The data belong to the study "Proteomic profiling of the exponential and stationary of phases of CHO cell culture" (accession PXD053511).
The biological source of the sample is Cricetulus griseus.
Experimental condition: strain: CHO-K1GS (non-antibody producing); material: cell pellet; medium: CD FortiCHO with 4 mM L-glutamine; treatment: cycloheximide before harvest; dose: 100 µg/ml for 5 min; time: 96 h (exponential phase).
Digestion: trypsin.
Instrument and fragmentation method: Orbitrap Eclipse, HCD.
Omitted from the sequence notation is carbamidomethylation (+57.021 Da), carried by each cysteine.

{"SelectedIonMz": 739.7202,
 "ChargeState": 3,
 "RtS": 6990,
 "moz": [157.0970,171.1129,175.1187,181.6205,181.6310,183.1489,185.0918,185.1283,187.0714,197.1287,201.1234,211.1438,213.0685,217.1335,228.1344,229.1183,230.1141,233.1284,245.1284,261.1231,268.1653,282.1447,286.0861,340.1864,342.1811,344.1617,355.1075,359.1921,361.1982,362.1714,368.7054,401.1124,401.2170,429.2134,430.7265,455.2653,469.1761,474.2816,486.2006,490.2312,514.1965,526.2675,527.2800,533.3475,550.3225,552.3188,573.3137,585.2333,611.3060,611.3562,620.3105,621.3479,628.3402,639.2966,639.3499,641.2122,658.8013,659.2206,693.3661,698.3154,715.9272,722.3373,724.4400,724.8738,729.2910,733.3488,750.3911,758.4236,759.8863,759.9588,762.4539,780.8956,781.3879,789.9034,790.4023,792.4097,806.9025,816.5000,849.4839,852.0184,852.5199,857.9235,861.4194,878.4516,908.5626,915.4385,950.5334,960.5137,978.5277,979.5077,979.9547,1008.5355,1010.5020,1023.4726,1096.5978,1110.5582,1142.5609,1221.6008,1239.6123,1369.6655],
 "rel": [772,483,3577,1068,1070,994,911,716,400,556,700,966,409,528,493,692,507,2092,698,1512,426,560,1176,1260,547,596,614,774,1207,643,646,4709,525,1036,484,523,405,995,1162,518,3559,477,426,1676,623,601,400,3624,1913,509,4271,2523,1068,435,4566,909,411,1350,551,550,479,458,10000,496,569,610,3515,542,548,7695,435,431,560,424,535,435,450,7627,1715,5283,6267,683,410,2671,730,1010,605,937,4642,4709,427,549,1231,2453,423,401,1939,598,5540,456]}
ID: SPPFPLPLEPYTQEFLWR (very high, 99%)
Chemical formula: C109H153N23O27; Monoisotopic mass: 2216.1306 Da; Share of listed intensity explained: 37%; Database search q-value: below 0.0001; Source protein: General transcription factor III C 1 (Gtf3c1, A0A8C2LGB1); Residues: 32-49; Stretches of unproven order: S1-P2, P7-L8, Y11-T12
Peak annotations: a2 (157.0970), y1 (175.1187), b2 (185.0918), b3 (282.1447), int. PLE (340.1864), int. PPF (342.1811), int. PYT-H2O (344.1617), y2 (361.1982), int. PYT (362.1714), a4 (401.2170), b4 (429.2134), y6-H2O 2+ (430.7265), int. PFPL (455.2653), y3 (474.2816), int. PYTQ (490.2312), b5 (526.2675), int. PLPLE (550.3225), int. PPFPL (552.3188), y9-H2O 2+ (611.3060), a6 (611.3562), y9 2+ (620.3105), y4 (621.3479), b6 (639.3499), y5 (750.3911), y12-H2O 2+ (780.8956), y12-NH3 2+ (781.3879), y12 2+ (789.9034), y12 2+ isotope (790.4023), b8 (849.4839), y6-NH3 (861.4194), y6 (878.4516), a9 (950.5334), b9-H2O (960.5137), b9 (978.5277), y8 (1142.5609), y9-H2O (1221.6008), y9 (1239.6123)